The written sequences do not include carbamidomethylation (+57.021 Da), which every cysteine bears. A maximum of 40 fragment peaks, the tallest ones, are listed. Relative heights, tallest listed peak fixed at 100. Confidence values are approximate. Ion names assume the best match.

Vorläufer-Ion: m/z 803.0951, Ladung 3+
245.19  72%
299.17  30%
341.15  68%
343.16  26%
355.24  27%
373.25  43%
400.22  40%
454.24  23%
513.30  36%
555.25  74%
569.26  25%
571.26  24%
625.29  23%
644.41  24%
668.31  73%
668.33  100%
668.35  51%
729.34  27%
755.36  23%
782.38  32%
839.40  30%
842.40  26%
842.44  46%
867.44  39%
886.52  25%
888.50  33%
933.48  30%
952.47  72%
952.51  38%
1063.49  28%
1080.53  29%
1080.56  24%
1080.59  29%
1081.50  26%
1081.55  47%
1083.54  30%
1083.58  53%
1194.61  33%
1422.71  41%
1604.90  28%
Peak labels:
mz,ion
245.19,y2
341.15,int. PNE
343.16,int. IGGD
355.24,y3-H2O
373.25,y3
454.24,int. PNEI
555.25,b5
644.41,y6
668.33,b6
782.38,b7
839.40,b8
886.52,y8
952.47,b9
1063.49,b10-NH3
1080.53,b10
1083.58,y10-NH3
1422.71,b14
Possible identities: {"VDPNEINGLQIGGDVEITGIQLL": 0.99}
Formula: C105H175N27O37
Calculated mass: 2406.2642 Da
Mass error: -0.3 ppm
Intensity explained: 50%
Bonds covered: 11 of 22
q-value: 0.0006
Neutral mass: 2406.263 Da
Residues whose order the peaks leave open: V1-E5, I11-D14, E16-I17, T18-I20

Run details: Source species: Strongyloides stercoralis. Sample conditions: material: infective third-stage larvae (iL3); time: 3 days agar plate culture; extract: RapiGest SF in TEAB lysate, tryptic digest. The protease here was trypsin. Tandem mass spectra were obtained on TripleTOF 5600.